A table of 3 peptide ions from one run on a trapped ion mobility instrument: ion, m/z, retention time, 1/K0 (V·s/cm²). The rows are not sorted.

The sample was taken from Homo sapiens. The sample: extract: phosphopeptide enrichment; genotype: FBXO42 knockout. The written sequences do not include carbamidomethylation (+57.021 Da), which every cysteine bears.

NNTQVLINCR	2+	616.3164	17.2	0.879
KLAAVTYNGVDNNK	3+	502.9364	14.6	0.779
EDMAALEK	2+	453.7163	15.1	0.777